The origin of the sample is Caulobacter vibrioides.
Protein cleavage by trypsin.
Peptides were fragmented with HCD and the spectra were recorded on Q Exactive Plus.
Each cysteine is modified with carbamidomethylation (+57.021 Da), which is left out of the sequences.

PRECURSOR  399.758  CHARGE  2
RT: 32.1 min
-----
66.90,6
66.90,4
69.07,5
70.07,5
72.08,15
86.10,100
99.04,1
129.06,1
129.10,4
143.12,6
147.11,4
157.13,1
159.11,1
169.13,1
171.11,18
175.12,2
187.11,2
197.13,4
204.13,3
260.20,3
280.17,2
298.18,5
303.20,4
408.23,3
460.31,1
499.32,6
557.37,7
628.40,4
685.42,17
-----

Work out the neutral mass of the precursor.
Multiplying (m/z − 1.00728) by 2 gives a neutral mass of 797.501 Da.

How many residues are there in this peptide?
It has 8 residues.

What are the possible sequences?
IGAPSLLK, 99%

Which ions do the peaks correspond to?
Imm-P = 70.07, Imm-L/I = 86.10, y1-H2O = 129.10, a2 = 143.12, y1 = 147.11, b2 = 171.11, y2 = 260.20, int. PSL-H2O = 280.17, int. PSL = 298.18, b5-H2O = 408.23, y4 = 460.31, y5 = 557.37, y6 = 628.40, y7 = 685.42